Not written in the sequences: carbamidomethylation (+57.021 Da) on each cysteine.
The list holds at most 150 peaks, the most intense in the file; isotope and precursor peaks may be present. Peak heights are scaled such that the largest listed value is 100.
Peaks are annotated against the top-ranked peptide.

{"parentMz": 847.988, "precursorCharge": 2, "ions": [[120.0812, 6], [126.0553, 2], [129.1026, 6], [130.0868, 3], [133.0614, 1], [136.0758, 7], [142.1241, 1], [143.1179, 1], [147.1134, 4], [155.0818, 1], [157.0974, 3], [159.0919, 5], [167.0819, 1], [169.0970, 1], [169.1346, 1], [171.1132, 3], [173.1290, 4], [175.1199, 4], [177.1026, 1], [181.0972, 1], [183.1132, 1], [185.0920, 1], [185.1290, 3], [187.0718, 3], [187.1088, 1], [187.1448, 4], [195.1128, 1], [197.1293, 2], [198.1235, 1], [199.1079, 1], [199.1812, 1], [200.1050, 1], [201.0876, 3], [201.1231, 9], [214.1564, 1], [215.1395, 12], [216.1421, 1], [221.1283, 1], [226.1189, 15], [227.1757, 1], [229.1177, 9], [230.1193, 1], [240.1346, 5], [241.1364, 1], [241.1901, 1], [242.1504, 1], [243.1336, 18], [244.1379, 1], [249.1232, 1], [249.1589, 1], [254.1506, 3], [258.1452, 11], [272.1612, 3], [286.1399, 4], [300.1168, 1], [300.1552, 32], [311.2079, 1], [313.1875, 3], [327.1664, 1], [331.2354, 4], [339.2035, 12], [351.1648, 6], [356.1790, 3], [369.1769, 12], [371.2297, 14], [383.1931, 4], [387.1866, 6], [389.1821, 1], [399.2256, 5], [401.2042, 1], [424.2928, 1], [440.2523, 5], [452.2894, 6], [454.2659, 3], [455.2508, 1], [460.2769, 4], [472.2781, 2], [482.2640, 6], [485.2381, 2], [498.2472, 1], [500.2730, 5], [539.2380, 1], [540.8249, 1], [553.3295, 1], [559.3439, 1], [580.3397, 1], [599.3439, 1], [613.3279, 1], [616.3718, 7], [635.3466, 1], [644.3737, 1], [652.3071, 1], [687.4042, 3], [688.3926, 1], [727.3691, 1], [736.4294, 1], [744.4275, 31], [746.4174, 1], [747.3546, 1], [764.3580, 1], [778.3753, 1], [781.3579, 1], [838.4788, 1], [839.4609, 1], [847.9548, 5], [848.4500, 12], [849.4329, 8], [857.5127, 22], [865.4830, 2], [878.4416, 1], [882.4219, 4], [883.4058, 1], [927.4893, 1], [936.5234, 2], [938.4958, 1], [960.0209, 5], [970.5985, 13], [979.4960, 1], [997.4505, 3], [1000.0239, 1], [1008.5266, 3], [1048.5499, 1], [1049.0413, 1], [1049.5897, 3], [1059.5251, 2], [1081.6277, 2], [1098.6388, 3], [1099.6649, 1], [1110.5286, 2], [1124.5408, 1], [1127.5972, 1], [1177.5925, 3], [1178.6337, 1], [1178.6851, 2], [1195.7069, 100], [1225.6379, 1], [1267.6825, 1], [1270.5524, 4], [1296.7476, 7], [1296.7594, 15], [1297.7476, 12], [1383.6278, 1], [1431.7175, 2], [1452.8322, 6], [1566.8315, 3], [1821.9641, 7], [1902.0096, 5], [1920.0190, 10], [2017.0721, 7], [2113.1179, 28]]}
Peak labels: {"147.11": "y1", "331.24": "y3", "460.28": "y4", "559.34": "y5", "616.37": "y6", "687.40": "y7", "744.43": "y8", "857.51": "y9", "970.60": "y10", "1195.71": "y12", "1296.75": "y13", "1452.83": "y15", "243.13": "b2", "300.16": "b3", "399.23": "b4", "500.27": "b5", "838.48": "b8", "129.10": "y1-H2O", "130.09": "y1-NH3", "599.34": "y6-NH3", "1081.63": "y11-NH3", "540.82": "y11-H2O²⁺", "1178.69": "y12-NH3", "482.26": "b5-H2O", "215.14": "a2", "272.16": "a3", "371.23": "a4", "472.28": "a5", "143.12": "internal IG-CO", "157.10": "internal GV", "171.11": "internal IG", "173.13": "internal VT-CO", "181.10": "internal TP-H2O", "183.11": "internal VT-H2O", "185.13": "internal AL", "187.07": "internal EG", "198.12": "internal PQ-CO", "199.11": "internal TP", "199.18": "internal II-CO", "201.09": "internal EA", "201.12": "internal VT", "214.16": "internal QI-CO", "226.12": "internal PQ", "227.18": "internal II", "229.12": "internal VE", "240.13": "internal GVT-H2O", "242.15": "internal QI", "258.15": "internal GVT", "286.14": "internal EGV", "327.17": "internal TPQ", "339.20": "internal PQI", "387.19": "internal EGVT", "440.25": "internal TPQI", "452.29": "internal PQII", "216.14": "a2 M+1", "230.12": "internal VE M+1", "241.14": "internal GVT-H2O M+1", "244.14": "b2 M+1"}
Interpretation: IEGVTPQIIGAGVEALK 99%
Mods: none
Chemical formula: C76H131N19O24
Intensity explained: 62%
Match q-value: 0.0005
Protein match: Major facilitator superfamily (MFS) profile domain-containing protein (SMACR_05073, A0A8S8ZX10)
Organism: Sordaria macrospora
Precursor neutral mass: 1693.961 Da

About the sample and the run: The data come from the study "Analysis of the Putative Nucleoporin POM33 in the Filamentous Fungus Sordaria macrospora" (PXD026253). The biological source of the sample is Sordaria macrospora. The study asks which proteins interact with the putative nucleoporin POM33 in Sordaria macrospora, and whether it anchors the STRIPAK complex. TagRFP-T pulldowns from a POM33-TagRFP-T complemented deletion strain were compared with a free TagRFP-T control strain, with three biological replicates in two independent experiments, followed by label-free quantification. Experimental condition: material: mycelium; medium: biomalt maize medium (BMM), liquid; time: 3 days growth; extract: anti-TagRFP-T pulldown, in-gel tryptic digest. Digestion was done with trypsin. MS used: Q Exactive HF. Where isotope peaks gave a fragment's charge, it was converted to its singly charged m/z.